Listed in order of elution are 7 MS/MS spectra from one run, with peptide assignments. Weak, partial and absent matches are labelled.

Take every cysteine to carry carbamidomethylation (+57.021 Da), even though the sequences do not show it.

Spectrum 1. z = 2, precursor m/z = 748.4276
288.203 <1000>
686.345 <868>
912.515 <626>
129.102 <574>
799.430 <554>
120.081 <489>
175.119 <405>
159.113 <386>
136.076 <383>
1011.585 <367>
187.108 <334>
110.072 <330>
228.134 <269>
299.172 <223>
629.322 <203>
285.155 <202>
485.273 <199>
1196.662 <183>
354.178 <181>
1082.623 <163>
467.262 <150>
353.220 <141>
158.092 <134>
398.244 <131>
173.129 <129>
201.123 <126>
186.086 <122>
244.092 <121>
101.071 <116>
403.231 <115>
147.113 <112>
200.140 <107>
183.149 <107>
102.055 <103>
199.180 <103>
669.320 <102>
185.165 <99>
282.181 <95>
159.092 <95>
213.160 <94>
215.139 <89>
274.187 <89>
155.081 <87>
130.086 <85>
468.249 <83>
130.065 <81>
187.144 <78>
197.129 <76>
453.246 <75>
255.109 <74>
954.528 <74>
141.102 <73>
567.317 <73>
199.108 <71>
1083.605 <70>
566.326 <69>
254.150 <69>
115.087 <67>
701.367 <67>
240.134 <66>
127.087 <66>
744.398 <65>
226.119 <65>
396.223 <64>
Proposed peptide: SVINAVILGPEDLR (confident)
Calculated monoisotopic mass: 1494.8406 Da
Mass error: +0.0 ppm
Matched intensity: 63%
From protein: Inverted formin-2 (INF2, Q27J81)
Location: 199-212
Stretches of unproven order: S1-V2, P10-E11
Marked peaks:
288.203 <1000> = y(2)+
686.345 <868> = y(6)+
912.515 <626> = y(8)+
129.102 <574> = ?
799.430 <554> = y(7)+
120.081 <489> = ?
175.119 <405> = y(1)+
159.113 <386> = a(2)+
136.076 <383> = ?
1011.585 <367> = y(9)+
187.108 <334> = b(2)+
110.072 <330> = ?
228.134 <269> = int IN
299.172 <223> = int INA
629.322 <203> = y(5)+
285.155 <202> = int NAV
485.273 <199> = b(5)+
1196.662 <183> = y(11)+
354.178 <181> = ?
1082.623 <163> = y(10)+
467.262 <150> = b(5)-H2O+
353.220 <141> = ?
158.092 <134> = y(1)-NH3+
398.244 <131> = ?
173.129 <129> = ?
201.123 <126> = ?
186.086 <122> = int NA
244.092 <121> = ?
101.071 <116> = ?
403.231 <115> = y(3)+
147.113 <112> = ?
200.140 <107> = int IN-CO
183.149 <107> = ?
102.055 <103> = imm. E
199.180 <103> = ?
669.320 <102> = y(6)-NH3+
185.165 <99> = int VI-CO
282.181 <95> = b(3)-H2O+
159.092 <95> = ?
213.160 <94> = int VI
215.139 <89> = ?
274.187 <89> = ?
155.081 <87> = int GP
130.086 <85> = ?
468.249 <83> = b(5)-NH3+
130.065 <81> = ?
187.144 <78> = ?
197.129 <76> = ?
453.246 <75> = ?
255.109 <74> = ?
954.528 <74> = ?
141.102 <73> = ?
567.317 <73> = b(6)-NH3+
199.108 <71> = ?
1083.605 <70> = ?
566.326 <69> = b(6)-H2O+
254.150 <69> = ?
115.087 <67> = ?
701.367 <67> = ?
240.134 <66> = ?
127.087 <66> = int GP-CO
744.398 <65> = ?
226.119 <65> = ?
396.223 <64> = b(4)-H2O+

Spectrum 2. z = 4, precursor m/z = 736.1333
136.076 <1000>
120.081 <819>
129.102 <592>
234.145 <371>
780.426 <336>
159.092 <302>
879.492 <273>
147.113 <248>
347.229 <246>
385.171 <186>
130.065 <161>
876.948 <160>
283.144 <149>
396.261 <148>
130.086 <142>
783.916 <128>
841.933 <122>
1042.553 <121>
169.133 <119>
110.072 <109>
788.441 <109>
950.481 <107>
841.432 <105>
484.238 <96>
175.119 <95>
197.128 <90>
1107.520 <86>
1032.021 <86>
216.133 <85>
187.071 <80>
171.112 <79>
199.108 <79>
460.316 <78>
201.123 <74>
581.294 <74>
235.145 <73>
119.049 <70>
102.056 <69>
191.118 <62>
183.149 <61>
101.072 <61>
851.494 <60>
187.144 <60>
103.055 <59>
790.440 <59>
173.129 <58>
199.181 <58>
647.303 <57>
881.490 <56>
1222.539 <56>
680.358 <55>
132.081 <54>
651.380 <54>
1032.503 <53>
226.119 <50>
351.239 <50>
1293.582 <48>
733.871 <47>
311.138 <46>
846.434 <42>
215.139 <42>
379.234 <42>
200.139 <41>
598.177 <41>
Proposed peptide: KAPVPTGEVYFADSFDRGTLSGWILSK (confident)
Calculated monoisotopic mass: 2940.5022 Da
Mass error: +0.7 ppm
Matched intensity: 82%
From protein: Calnexin (CANX, P27824)
Location: 61-87
Stretches of unproven order: K1-A2, P3-V4, P5-G7, S14-L20, S21-W23
Marked peaks:
136.076 <1000> = imm. Y
120.081 <819> = imm. F
129.102 <592> = y(1)-H2O+
234.145 <371> = y(2)+
780.426 <336> = b(8)+
159.092 <302> = imm. W
879.492 <273> = b(9)+
147.113 <248> = y(1)+
347.229 <246> = y(3)+
385.171 <186> = int PTGE
130.065 <161> = ?
876.948 <160> = y(16)++
283.144 <149> = int YF-CO
396.261 <148> = b(4)+
130.086 <142> = y(1)-NH3+
783.916 <128> = y(14)++
841.933 <122> = y(15)++ M+1
1042.553 <121> = b(10)+
169.133 <119> = int PV-CO
110.072 <109> = ?
788.441 <109> = ?
950.481 <107> = y(17)++
841.432 <105> = y(15)++
484.238 <96> = int PTGEV
175.119 <95> = ?
197.128 <90> = int PV
1107.520 <86> = ?
1032.021 <86> = y(18)++
216.133 <85> = y(2)-H2O+
187.071 <80> = int GE
171.112 <79> = int PT-CO
199.108 <79> = int PT
460.316 <78> = y(4)+
201.123 <74> = int LS
581.294 <74> = int PVPTGE
235.145 <73> = ?
119.049 <70> = ?
102.056 <69> = imm. E
191.118 <62> = ?
183.149 <61> = ?
101.072 <61> = ?
851.494 <60> = a(9)+
187.144 <60> = int TL-CO
103.055 <59> = ?
790.440 <59> = y(7)+
173.129 <58> = int LS-CO
199.181 <58> = ?
647.303 <57> = int PTGEVY
881.490 <56> = ?
1222.539 <56> = ?
680.358 <55> = ?
132.081 <54> = ?
651.380 <54> = b(7)+
1032.503 <53> = ?
226.119 <50> = ?
351.239 <50> = ?
1293.582 <48> = ?
733.871 <47> = ?
311.138 <46> = int YF
846.434 <42> = ?
215.139 <42> = int TL
379.234 <42> = b(4)-NH3+
200.139 <41> = b(2)+
598.177 <41> = ?

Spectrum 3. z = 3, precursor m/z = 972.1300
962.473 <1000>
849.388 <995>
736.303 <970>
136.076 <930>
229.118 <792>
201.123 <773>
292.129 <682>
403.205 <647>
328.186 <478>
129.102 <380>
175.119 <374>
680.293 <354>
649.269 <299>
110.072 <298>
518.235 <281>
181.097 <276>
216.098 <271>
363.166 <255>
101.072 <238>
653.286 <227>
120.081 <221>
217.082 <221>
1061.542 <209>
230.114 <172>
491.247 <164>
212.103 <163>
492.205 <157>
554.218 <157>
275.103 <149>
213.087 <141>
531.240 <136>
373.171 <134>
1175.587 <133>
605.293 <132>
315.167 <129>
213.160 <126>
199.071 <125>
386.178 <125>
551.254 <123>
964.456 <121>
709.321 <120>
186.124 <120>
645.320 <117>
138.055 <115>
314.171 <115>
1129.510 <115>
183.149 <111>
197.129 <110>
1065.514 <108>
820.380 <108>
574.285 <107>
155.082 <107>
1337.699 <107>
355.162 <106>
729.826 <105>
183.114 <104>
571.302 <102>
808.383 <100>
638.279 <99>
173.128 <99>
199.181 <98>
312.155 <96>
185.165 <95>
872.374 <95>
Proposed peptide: YQAELSQMQTQISETNVILSMDNNR isolated at M+1 (probable)
Calculated monoisotopic mass: 2912.3644 Da
Matched intensity: 63%
From protein: Keratin, type II cytoskeletal 1 (KRT1, P04264)
Location: 319-343
Stretches of unproven order: Y1-Q2, S6-Q7, M8-T15
Marked peaks:
962.473 <1000> = y(8)+
849.388 <995> = y(7)+
736.303 <970> = y(6)+
136.076 <930> = imm. Y
229.118 <792> = ?
201.123 <773> = int LS
292.129 <682> = b(2)+
403.205 <647> = y(3)+
328.186 <478> = ?
129.102 <380> = ?
175.119 <374> = y(1)+
680.293 <354> = ?
649.269 <299> = y(5)+
110.072 <298> = ?
518.235 <281> = y(4)+
181.097 <276> = ?
216.098 <271> = int SQ
363.166 <255> = b(3)+
101.072 <238> = imm. Q
653.286 <227> = ?
120.081 <221> = ?
217.082 <221> = int SE
1061.542 <209> = y(9)+
230.114 <172> = int QT
491.247 <164> = ?
212.103 <163> = int QT-H2O
492.205 <157> = b(4)+
554.218 <157> = ?
275.103 <149> = b(2)-NH3+
213.087 <141> = ?
531.240 <136> = ?
373.171 <134> = ?
1175.587 <133> = y(10)+
605.293 <132> = b(5)+
315.167 <129> = int TNV
213.160 <126> = int VI
199.071 <125> = int SE-H2O
386.178 <125> = y(3)-NH3+
551.254 <123> = ?
964.456 <121> = ?
709.321 <120> = ?
186.124 <120> = ?
645.320 <117> = ?
138.055 <115> = ?
314.171 <115> = int AEL
1129.510 <115> = ?
183.149 <111> = ?
197.129 <110> = ?
1065.514 <108> = ?
820.380 <108> = b(7)+
574.285 <107> = ?
155.082 <107> = ?
1337.699 <107> = ?
355.162 <106> = ?
729.826 <105> = ?
183.114 <104> = int LS-H2O
571.302 <102> = ?
808.383 <100> = ?
638.279 <99> = ?
173.128 <99> = int LS-CO
199.181 <98> = ?
312.155 <96> = ?
185.165 <95> = int VI-CO
872.374 <95> = ?

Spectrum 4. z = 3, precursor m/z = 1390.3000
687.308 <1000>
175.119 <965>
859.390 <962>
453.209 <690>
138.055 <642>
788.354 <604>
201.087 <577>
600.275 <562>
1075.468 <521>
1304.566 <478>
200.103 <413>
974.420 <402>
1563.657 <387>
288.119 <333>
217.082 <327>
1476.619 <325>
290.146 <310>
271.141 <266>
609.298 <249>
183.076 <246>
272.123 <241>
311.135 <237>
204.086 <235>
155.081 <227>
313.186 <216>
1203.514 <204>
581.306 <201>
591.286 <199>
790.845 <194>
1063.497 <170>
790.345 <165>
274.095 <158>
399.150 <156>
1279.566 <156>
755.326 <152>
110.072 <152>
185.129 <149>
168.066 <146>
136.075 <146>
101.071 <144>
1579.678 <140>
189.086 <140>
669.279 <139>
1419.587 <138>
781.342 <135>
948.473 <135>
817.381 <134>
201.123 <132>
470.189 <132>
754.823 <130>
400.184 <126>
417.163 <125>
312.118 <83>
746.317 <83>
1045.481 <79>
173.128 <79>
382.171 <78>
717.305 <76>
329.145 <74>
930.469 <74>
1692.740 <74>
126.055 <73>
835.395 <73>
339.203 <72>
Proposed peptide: ELQTHPELDTDGDGALSEAEAQALLSGDTQTDATSFYDR isolated at M+1 (probable)
Calculated monoisotopic mass: 4166.8676 Da
Matched intensity: 87%
From protein: Glucosidase 2 subunit beta (PRKCSH, P14314)
Location: 233-271
Stretches of unproven order: E1-H5, P6-E7, T10-D11, G12-G14, S17-L25
Marked peaks:
687.308 <1000> = y(5)+
175.119 <965> = y(1)+
859.390 <962> = y(7)+
453.209 <690> = y(3)+
138.055 <642> = ?
788.354 <604> = y(6)+
201.087 <577> = int EA
600.275 <562> = y(4)+
1075.468 <521> = y(9)+
1304.566 <478> = y(11)+
200.103 <413> = int AQ
974.420 <402> = y(8)+
1563.657 <387> = y(14)+
288.119 <333> = int SEA
217.082 <327> = int DT
1476.619 <325> = y(13)+
290.146 <310> = y(2)+
271.141 <266> = int AQA
609.298 <249> = b(5)+
183.076 <246> = int EA-H2O
272.123 <241> = int AEA
311.135 <237> = int EAQ-H2O
204.086 <235> = ?
155.081 <227> = ?
313.186 <216> = int QAL
1203.514 <204> = y(10)+
581.306 <201> = a(5)+
591.286 <199> = b(5)-H2O+
790.845 <194> = b(15)++ M+1
1063.497 <170> = b(9)+
790.345 <165> = b(15)++
274.095 <158> = ?
399.150 <156> = ?
1279.566 <156> = b(11)+
755.326 <152> = b(14)++ M+1
110.072 <152> = imm. H
185.129 <149> = int AL
168.066 <146> = ?
136.075 <146> = imm. Y
101.071 <144> = imm. Q
1579.678 <140> = b(15)+
189.086 <140> = int TS
669.279 <139> = ?
1419.587 <138> = y(12)+
781.342 <135> = b(15)-H2O++
948.473 <135> = b(8)+
817.381 <134> = b(7)-H2O+
201.123 <132> = int LS
470.189 <132> = ?
754.823 <130> = b(14)++
400.184 <126> = int AEAQ
417.163 <125> = int SEAE
312.118 <83> = ?
746.317 <83> = b(14)-NH3++
1045.481 <79> = b(9)-H2O+
173.128 <79> = int LS-CO
382.171 <78> = ?
717.305 <76> = b(13)-H2O++
329.145 <74> = int EAQ
930.469 <74> = b(8)-H2O+
1692.740 <74> = b(16)+
126.055 <73> = ?
835.395 <73> = b(7)+
339.203 <72> = ?

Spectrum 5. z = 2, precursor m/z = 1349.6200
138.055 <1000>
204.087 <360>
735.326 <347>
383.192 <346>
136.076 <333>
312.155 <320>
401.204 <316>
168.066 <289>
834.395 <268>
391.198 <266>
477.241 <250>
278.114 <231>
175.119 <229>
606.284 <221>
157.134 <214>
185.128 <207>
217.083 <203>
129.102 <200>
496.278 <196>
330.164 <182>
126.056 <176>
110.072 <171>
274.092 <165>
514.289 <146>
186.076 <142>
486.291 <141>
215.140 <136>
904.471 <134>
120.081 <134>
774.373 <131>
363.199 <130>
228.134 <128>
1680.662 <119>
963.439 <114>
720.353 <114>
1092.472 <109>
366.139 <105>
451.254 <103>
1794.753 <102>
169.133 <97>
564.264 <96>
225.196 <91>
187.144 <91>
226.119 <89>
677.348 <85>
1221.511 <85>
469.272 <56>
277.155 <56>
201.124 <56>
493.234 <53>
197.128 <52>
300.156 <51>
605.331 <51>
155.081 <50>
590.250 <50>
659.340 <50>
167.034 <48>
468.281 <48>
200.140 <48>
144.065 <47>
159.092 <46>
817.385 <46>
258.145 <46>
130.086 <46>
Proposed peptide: ALDTLYNIISN(+0.98)EEEEEVEENSTR (likely) / ALDTLYNIISNEEEEEVEENSTR isolated at M+1 (unlikely)
From protein: General vesicular transport factor p115 (USO1, O60763)
Location: 82-104
Marked peaks under the best match:
138.055 <1000> = ?
204.087 <360> = ?
735.326 <347> = y(6)+
383.192 <346> = b(4)-H2O+
136.076 <333> = imm. Y
312.155 <320> = int LDT-H2O
401.204 <316> = b(4)+
168.066 <289> = ?
834.395 <268> = y(7)+
391.198 <266> = int LYN
477.241 <250> = y(4)+
278.114 <231> = int YN
175.119 <229> = y(1)+
606.284 <221> = y(5)+
157.134 <214> = a(2)+
185.128 <207> = b(2)+
217.083 <203> = int DT
129.102 <200> = ?
496.278 <196> = b(5)-H2O+
330.164 <182> = int LDT
126.056 <176> = ?
110.072 <171> = ?
274.092 <165> = ?
514.289 <146> = b(5)+
186.076 <142> = ?
486.291 <141> = a(5)+
215.140 <136> = int TL
904.471 <134> = b(8)+
120.081 <134> = ?
774.373 <131> = b(7)-NH3+
363.199 <130> = y(3)+
228.134 <128> = int NI
1680.662 <119> = ?
963.439 <114> = y(8)+
720.353 <114> = ?
1092.472 <109> = y(9)+
366.139 <105> = ?
451.254 <103> = ?
1794.753 <102> = y(15)+
169.133 <97> = ?
564.264 <96> = ?
225.196 <91> = ?
187.144 <91> = int TL-CO
226.119 <89> = ?
677.348 <85> = b(6)+
1221.511 <85> = ?
469.272 <56> = ?
277.155 <56> = int LY
201.124 <56> = int IS
493.234 <53> = ?
197.128 <52> = int TL-H2O
300.156 <51> = b(3)+
605.331 <51> = ?
155.081 <50> = ?
590.250 <50> = ?
659.340 <50> = b(6)-H2O+
167.034 <48> = ?
468.281 <48> = ?
200.140 <48> = int NI-CO
144.065 <47> = ?
159.092 <46> = ?
817.385 <46> = ?
258.145 <46> = ?
130.086 <46> = ?

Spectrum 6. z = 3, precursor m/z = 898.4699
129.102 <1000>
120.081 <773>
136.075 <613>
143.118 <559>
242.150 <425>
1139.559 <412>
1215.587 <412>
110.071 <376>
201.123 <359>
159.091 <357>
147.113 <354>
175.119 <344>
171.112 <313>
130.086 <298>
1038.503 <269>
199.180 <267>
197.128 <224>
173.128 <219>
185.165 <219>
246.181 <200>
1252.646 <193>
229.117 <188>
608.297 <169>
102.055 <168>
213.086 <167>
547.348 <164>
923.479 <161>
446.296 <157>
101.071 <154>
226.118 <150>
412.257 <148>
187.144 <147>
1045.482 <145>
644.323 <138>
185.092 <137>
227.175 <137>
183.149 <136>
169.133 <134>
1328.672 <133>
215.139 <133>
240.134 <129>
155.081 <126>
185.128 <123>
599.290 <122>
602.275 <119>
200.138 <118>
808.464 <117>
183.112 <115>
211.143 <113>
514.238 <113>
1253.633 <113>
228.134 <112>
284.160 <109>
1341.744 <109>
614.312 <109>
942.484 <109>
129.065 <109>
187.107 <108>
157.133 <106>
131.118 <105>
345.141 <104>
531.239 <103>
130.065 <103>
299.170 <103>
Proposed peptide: GIAGTDVAKEASDIILTDDNFTSIVK (confident)
Calculated monoisotopic mass: 2692.3807 Da
Mass error: +2.7 ppm
Matched intensity: 65%
Stretches of unproven order: G1-I2, T5-V7, A8-E10, A11-D13, N20-F21, S23-I24
Marked peaks:
129.102 <1000> = y(1)-H2O+
120.081 <773> = imm. F
136.075 <613> = ?
143.118 <559> = a(2)+
242.150 <425> = b(3)+
1139.559 <412> = y(10)+
1215.587 <412> = b(13)+
110.071 <376> = ?
201.123 <359> = int SI
159.091 <357> = ?
147.113 <354> = y(1)+
175.119 <344> = ?
171.112 <313> = b(2)+
130.086 <298> = y(1)-NH3+
1038.503 <269> = y(9)+
199.180 <267> = int II-CO
197.128 <224> = ?
173.128 <219> = int SI-CO
185.165 <219> = ?
246.181 <200> = y(2)+
1252.646 <193> = y(11)+
229.117 <188> = int DI
608.297 <169> = b(13)++
102.055 <168> = imm. E
213.086 <167> = ?
547.348 <164> = y(5)+
923.479 <161> = y(8)+
446.296 <157> = y(4)+
101.071 <154> = int AG-CO
226.118 <150> = ?
412.257 <148> = ?
187.144 <147> = ?
1045.482 <145> = ?
644.323 <138> = ?
185.092 <137> = ?
227.175 <137> = int II
183.149 <136> = ?
169.133 <134> = ?
1328.672 <133> = b(14)+
215.139 <133> = y(4)-NH3++
240.134 <129> = ?
155.081 <126> = ?
185.128 <123> = int IA
599.290 <122> = b(13)-H2O++
602.275 <119> = ?
200.138 <118> = int AK
808.464 <117> = y(7)+
183.112 <115> = int SI-H2O
211.143 <113> = ?
514.238 <113> = ?
1253.633 <113> = y(24)-NH3++
228.134 <112> = ?
284.160 <109> = ?
1341.744 <109> = ?
614.312 <109> = b(7)+
942.484 <109> = b(10)+
129.065 <109> = int AG
187.107 <108> = ?
157.133 <106> = int IA-CO
131.118 <105> = ?
345.141 <104> = int AGTD
531.239 <103> = ?
130.065 <103> = ?
299.170 <103> = b(4)+

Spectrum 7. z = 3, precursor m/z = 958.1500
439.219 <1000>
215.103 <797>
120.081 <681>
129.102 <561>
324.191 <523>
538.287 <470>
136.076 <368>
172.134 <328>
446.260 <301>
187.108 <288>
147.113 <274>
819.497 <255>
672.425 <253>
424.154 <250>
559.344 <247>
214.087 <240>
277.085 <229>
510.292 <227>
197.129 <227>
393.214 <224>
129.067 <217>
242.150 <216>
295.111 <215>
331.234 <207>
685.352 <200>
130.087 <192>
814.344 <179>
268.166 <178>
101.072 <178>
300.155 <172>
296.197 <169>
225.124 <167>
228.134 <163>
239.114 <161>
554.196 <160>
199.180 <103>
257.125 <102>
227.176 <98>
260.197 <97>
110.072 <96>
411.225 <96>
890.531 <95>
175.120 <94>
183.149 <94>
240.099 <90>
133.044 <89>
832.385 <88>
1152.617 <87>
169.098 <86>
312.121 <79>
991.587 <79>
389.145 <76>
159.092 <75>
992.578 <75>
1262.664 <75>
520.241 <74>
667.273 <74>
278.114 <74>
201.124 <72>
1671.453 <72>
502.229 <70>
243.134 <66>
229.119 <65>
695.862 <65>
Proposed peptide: QIVDVFMEYNLIQQCTAFLLDALK (probable)
Calculated monoisotopic mass: 2871.4551 Da
Mass error: -9.4 ppm
Matched intensity: 67%
From protein: Clathrin heavy chain 1 (CLTC, Q00610)
Location: 548-571
Stretches of unproven order: Q1-I2, V3-C15
Marked peaks:
439.219 <1000> = b(4)-NH3+
215.103 <797> = int VD
120.081 <681> = imm. F
129.102 <561> = y(1)-H2O+
324.191 <523> = b(3)-NH3+
538.287 <470> = b(5)-NH3+
136.076 <368> = imm. Y
172.134 <328> = ?
446.260 <301> = y(4)+
187.108 <288> = int VD-CO
147.113 <274> = y(1)+
819.497 <255> = y(7)+
672.425 <253> = y(6)+
424.154 <250> = int MEY
559.344 <247> = y(5)+
214.087 <240> = ?
277.085 <229> = ?
510.292 <227> = ?
197.129 <227> = ?
393.214 <224> = ?
129.067 <217> = ?
242.150 <216> = b(2)+
295.111 <215> = ?
331.234 <207> = y(3)+
685.352 <200> = b(6)-NH3+
130.087 <192> = y(1)-NH3+
814.344 <179> = ?
268.166 <178> = ?
101.072 <178> = a(1)+
300.155 <172> = int LDA
296.197 <169> = ?
225.124 <167> = b(2)-NH3+
228.134 <163> = int NL
239.114 <161> = ?
554.196 <160> = ?
199.180 <103> = int LI-CO
257.125 <102> = int QQ
227.176 <98> = int LI
260.197 <97> = y(2)+
110.072 <96> = ?
411.225 <96> = ?
890.531 <95> = y(8)+
175.120 <94> = ?
183.149 <94> = ?
240.099 <90> = ?
133.044 <89> = imm. C(cam)
832.385 <88> = ?
1152.617 <87> = ?
169.098 <86> = ?
312.121 <79> = ?
991.587 <79> = y(9)+
389.145 <76> = ?
159.092 <75> = ?
992.578 <75> = ?
1262.664 <75> = ?
520.241 <74> = int EYNL
667.273 <74> = ?
278.114 <74> = int YN
201.124 <72> = int LD-CO
1671.453 <72> = ?
502.229 <70> = ?
243.134 <66> = ?
229.119 <65> = int LD
695.862 <65> = ?

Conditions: Organism of origin: Homo sapiens. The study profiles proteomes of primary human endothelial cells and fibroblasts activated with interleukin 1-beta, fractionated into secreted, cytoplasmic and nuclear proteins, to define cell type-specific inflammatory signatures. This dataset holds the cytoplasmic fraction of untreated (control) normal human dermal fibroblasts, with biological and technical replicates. Recorded for this sample: material: primary fibroblasts; treatment: untreated control; extract: cytoplasmic fraction; method: LC-MS/MS data-dependent, Q Exactive, label-free. Precursors were fragmented using HCD.